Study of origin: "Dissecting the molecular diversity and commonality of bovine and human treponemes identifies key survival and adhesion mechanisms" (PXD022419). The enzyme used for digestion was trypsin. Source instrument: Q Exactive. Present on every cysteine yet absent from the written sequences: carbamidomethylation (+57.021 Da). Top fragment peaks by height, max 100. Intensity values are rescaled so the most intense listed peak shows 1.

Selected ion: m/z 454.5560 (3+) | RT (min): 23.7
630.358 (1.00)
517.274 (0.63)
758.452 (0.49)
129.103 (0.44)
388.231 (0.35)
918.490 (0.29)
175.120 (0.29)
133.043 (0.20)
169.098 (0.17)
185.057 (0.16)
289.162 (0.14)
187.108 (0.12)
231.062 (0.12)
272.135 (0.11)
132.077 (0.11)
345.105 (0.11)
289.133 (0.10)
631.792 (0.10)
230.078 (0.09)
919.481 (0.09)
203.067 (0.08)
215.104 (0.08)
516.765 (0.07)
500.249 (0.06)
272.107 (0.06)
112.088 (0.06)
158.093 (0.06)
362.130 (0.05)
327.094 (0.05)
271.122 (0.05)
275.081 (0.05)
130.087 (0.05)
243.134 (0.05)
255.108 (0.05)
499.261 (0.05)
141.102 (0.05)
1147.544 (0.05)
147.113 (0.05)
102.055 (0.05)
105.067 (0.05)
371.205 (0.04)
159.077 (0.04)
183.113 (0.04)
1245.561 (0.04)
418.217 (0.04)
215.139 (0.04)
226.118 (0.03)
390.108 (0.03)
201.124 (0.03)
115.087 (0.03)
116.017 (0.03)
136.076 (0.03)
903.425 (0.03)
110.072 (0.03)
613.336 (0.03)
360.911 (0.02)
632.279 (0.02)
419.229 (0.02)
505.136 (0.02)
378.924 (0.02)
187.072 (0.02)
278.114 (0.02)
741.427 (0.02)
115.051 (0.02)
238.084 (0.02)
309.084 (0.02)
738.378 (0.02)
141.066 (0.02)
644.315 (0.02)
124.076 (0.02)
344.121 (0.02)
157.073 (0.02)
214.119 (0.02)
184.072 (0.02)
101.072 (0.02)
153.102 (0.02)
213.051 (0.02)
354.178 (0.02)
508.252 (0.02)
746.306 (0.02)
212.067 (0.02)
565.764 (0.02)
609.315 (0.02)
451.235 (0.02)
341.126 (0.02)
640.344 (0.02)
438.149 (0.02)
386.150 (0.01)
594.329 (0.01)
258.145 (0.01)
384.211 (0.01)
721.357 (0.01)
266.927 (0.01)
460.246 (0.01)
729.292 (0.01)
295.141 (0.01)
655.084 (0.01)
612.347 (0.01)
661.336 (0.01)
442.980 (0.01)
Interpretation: VDDNCKLEVNR
Conf.: 99%
PTMs: only the fixed ones
Elemental formula: C54H92N18O21S
Monoisotopic mass: 1360.6405 Da
Error: +4.1 ppm
Share of listed intensity explained: 68%
Backbone bonds with an ion: 10 of 10
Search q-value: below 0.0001
Protein: Sec translocon accessory complex subunit YajC (yajC, A0A0B7GY68)
Location: 78-88
Neutral mass: 1360.646 Da
Fragment matches:
175.120 → y1
289.162 → y2
388.231 → y3
517.274 → y4
630.358 → y5
758.452 → y6
918.490 → y7
516.765 → y8 2+
1147.544 → y9
631.792 → y10 2+
215.104 → b2
158.093 → y1-NH3
272.135 → y2-NH3
371.205 → y3-NH3
499.261 → y4-H2O
500.249 → y4-NH3
612.347 → y5-H2O
613.336 → y5-NH3
741.427 → y6-NH3
451.235 → y7-NH3 2+
508.252 → y8-NH3 2+
565.764 → y9-NH3 2+
1245.561 → y10-NH3
187.108 → a2
203.067 → DD-CO internal
214.119 → VN internal
215.139 → LE-CO internal
230.078 → DN internal
231.062 → DD internal
243.134 → LE internal
275.081 → NC internal
289.133 → CK internal
345.105 → DDN internal
390.108 → DNC internal
505.136 → DDNC internal
102.055 → immonium E
112.088 → immonium R-NH3
133.043 → immonium C(cam)